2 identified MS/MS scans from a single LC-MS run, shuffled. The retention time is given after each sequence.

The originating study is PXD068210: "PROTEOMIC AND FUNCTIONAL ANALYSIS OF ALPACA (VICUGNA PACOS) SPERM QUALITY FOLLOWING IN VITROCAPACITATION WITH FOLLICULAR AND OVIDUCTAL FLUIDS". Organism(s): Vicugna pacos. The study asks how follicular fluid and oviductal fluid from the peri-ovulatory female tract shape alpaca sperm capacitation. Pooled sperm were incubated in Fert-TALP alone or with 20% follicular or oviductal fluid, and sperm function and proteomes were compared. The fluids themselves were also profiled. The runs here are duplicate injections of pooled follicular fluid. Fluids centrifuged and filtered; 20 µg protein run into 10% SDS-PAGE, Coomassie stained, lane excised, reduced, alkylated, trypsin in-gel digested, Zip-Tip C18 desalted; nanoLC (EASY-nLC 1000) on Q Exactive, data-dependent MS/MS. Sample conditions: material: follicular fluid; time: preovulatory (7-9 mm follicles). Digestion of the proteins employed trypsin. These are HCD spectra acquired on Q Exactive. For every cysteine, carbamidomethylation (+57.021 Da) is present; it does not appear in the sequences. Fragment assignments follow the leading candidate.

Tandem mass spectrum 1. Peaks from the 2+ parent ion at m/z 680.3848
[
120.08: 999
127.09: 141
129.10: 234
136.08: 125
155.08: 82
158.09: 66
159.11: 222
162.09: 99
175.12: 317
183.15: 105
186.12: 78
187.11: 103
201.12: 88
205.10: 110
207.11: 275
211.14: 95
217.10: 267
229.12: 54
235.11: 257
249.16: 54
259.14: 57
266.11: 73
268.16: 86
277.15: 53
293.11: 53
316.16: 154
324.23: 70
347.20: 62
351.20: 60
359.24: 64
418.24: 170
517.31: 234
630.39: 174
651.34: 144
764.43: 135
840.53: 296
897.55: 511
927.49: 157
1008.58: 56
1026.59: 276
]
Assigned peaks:
120.08 → imm. F
897.55 → y9+
175.12 → y1+
840.53 → y8+
1026.59 → y10+
207.11 → a2+
217.10 → b2-H2O+
235.11 → b2+
517.31 → y5+
159.11 → internal SV-CO
630.39 → y6+
418.24 → y4+
316.16 → b3-H2O+
127.09 → internal GP-CO
183.15 → internal PL-CO
187.11 → internal SV
211.14 → internal PL
201.12 → internal VE-CO
268.16 → internal GPL
155.08 → internal GP
324.23 → internal PLL
158.09 → y1-NH3+
347.20 → y3+
259.14 → y2-NH3+
1008.58 → y10-H2O+
229.12 → internal VE
Putative peptide: FSVEGPLLVAATR
Confidence in the match: firm
Other contenders: none in contention
Recorded at 57.9 min

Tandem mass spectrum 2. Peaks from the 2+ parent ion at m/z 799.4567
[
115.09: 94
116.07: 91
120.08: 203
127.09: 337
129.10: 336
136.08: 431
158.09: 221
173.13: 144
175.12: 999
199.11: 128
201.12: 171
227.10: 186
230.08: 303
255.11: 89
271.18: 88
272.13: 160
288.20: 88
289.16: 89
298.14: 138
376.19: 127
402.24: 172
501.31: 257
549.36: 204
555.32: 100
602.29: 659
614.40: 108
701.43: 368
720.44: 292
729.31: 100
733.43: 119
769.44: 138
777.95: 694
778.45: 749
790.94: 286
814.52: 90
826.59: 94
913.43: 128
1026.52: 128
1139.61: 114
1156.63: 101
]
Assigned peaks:
175.12 → y1+
230.08 → b2+
790.94 → prec-NH3++
158.09 → y1-NH3+
913.43 → b8+
1026.52 → b9+
733.43 → y12-NH3++
1139.61 → b10+
729.31 → b6+
271.18 → y2-NH3+
288.20 → y2+
Putative peptide: DNLDRDIALLK[Carbamyl]LR
Confidence in the match: good
Other contenders: none in contention
Recorded at 64.8 min